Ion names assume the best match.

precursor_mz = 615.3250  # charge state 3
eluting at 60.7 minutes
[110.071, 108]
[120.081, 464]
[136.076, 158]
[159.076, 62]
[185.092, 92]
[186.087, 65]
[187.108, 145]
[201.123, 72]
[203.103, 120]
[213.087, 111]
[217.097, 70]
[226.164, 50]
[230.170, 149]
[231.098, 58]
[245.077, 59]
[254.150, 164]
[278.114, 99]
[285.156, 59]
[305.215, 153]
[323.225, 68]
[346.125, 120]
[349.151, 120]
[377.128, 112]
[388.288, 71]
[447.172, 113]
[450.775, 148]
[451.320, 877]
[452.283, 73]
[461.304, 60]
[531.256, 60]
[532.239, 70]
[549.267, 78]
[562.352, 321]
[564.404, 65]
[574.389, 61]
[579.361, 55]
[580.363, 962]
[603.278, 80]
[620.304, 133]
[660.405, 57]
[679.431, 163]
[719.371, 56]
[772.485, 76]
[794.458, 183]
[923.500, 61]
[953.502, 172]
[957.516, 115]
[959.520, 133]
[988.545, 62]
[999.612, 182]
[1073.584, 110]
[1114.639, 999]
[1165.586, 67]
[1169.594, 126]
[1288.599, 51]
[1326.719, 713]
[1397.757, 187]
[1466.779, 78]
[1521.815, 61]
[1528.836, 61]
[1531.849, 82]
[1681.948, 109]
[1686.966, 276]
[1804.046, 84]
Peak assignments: 451.320 y1; 226.164 y1++; 580.363 y2; 679.431 y3; 794.458 y4; 923.500 y5; 159.076 b2; 549.267 b5; 620.304 b6; 719.371 b7; 562.352 y2-H2O; 254.150 b3-H2O; 531.256 b5-H2O; 532.239 b5-NH3; 603.278 b6-NH3; 285.156 internal NAV; 346.125 internal TED; 349.151 internal YNA; 447.172 internal TTED; 136.076 immonium Y; 305.215 intact tag
Candidate: ASLYNAVTTEDVEK(tmtpro) (almost certain)
Mods: a TMTpro tag on K14 | Chemical formula: C74[13C]7H131N17[15N]2O29 | Calculated monoisotopic mass: 1842.9536 Da | Measured neutral mass: 1842.953 Da | Residues whose order the peaks leave open: A1-S2, L3-N5

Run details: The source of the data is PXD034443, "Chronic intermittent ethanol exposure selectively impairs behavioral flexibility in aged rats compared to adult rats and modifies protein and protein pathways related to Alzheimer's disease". The sample was obtained from Rattus norvegicus. Sample details: material: hippocampus; time: young adult (8 weeks old at start); tmt mix: ethanol gavage and water gavage rats; fraction: 11. Digestion of the proteins employed trypsin. For these measurements the instrument was Q Exactive HF.